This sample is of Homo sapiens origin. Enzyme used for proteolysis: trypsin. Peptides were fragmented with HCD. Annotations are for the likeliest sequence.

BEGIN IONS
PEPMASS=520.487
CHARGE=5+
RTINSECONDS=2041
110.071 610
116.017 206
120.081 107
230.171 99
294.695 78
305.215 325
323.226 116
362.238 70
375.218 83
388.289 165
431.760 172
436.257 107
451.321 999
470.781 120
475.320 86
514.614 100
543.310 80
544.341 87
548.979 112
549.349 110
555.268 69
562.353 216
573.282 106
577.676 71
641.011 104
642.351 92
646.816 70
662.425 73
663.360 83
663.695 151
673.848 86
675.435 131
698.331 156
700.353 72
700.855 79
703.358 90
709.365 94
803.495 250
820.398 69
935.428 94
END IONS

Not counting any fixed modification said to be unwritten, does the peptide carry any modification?
Yes, this peptide has a TMTpro tag on the N-terminus, carbamidomethylation on C17 and a TMTpro tag on K18.

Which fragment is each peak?
451.321,y1 +K[TMTpro]
362.238,b1 +[TMTpro]-G
475.320,b2 +L
562.353,b3 +S
675.435,b4 +L
803.495,b5 +Q
470.781,b6^2 +H
548.979,b13^3
663.360,b16^3 +IDD
544.341,b3-H2O
110.071,immonium H
305.215,intact tag
663.695,b16^3 M+1

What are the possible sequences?
[TMTpro]-GLSLQHIGRPHSGIDDC[Carbamidomethyl]K[TMTpro] - 0.99

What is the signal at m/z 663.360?
m/z 663.360 is b16^3: the first 16 residues (GLSLQHIGRPHSGIDD), charge 3+.

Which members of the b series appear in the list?
b1, b2, b3, b4, b5, b6, b13 and b16.

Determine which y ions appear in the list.
y1.